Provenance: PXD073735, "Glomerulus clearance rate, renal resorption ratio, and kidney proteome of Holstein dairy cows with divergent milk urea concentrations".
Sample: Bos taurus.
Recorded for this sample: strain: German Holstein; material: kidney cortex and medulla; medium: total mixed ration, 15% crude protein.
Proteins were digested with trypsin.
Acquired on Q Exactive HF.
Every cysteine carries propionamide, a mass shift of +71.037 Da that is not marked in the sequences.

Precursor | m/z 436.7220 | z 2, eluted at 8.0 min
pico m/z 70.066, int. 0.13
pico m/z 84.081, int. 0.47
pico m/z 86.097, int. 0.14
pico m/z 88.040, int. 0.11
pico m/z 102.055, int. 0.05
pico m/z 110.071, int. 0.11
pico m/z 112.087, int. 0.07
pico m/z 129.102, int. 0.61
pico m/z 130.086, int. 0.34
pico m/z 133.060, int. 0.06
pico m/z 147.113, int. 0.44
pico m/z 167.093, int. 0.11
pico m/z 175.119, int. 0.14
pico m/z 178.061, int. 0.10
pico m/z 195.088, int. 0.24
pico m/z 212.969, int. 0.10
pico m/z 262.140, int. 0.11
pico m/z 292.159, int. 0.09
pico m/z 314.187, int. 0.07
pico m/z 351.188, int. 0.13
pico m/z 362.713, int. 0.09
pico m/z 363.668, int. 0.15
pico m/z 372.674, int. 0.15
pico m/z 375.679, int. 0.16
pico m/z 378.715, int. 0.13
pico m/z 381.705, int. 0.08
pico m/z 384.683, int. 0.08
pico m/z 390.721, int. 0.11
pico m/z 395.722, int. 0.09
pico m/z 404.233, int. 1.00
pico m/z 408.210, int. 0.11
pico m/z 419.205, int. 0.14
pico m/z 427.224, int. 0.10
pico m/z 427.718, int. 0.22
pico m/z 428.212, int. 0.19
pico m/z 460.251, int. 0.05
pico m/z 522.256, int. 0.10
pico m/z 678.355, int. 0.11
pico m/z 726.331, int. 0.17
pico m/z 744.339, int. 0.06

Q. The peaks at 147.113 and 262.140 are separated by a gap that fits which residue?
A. Observed 115.027, residue mass 115.027, matched to aspartate (D).

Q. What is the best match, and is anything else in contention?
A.
* GHRPYDK [secure]

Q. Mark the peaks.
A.
147.113	y1
262.140	y2
522.256	y4
678.355	y5
408.210	y6++
195.088	b2
351.188	b3
726.331	b6
363.668	b6++
129.102	y1-H2O
130.086	y1-NH3
167.093	a2
427.718	p-H2O++
428.212	p-NH3++
70.066	imm P
84.081	imm K-NH3
88.040	imm D
110.071	imm H
112.087	imm R-NH3

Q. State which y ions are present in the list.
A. y1, y2, y4, y5 and y6.

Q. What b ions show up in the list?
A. b2, b3 and b6.

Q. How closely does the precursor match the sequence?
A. Using the theoretical m/z of 436.7223, one obtains an error of -0.7 ppm.

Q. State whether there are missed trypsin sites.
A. There are none.